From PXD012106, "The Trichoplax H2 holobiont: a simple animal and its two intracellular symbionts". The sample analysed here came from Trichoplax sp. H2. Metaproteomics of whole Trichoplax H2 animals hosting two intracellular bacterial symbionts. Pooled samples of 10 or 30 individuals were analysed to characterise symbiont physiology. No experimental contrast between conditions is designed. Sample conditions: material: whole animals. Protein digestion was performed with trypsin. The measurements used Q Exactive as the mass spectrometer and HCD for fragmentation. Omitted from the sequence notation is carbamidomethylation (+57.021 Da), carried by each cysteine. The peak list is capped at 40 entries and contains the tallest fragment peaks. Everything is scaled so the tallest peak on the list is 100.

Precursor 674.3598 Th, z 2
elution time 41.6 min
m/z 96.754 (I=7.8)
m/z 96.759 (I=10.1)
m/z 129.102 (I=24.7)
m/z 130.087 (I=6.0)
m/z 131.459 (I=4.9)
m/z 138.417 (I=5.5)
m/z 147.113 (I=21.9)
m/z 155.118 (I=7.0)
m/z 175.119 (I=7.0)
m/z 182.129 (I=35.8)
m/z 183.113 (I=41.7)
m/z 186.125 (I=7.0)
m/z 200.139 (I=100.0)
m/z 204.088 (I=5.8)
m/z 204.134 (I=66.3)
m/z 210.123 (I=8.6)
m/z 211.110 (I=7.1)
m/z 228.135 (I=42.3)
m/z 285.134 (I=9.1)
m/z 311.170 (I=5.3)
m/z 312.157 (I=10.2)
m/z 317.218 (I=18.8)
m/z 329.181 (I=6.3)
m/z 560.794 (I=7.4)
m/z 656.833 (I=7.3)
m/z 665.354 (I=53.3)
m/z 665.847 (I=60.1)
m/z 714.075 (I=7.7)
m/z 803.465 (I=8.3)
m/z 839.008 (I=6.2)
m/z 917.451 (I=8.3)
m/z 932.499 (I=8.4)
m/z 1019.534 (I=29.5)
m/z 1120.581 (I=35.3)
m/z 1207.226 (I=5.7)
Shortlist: {"QVTSETQKEIGK": "99%"}
PTMs: none | From protein: 5'-nucleotidase (TRIADDRAFT_57018, B3RX71) | Measured neutral mass: 1346.705 Da | Order not fixed by the main ion series: Q1-V2, T6-E9
Peaks accounted for:
129.102,y1-H2O
130.087,y1-NH3
147.113,y1
186.125,y2-H2O
200.139,a2
204.134,y2
210.123,b2-H2O
211.110,b2-NH3
228.135,b2
311.170,b3-H2O
312.157,b3-NH3
317.218,y3
329.181,b3
560.794,y10²⁺
665.354,precursor-H2O²⁺
665.847,precursor-NH3²⁺
803.465,y7
932.499,y8
1019.534,y9
1120.581,y10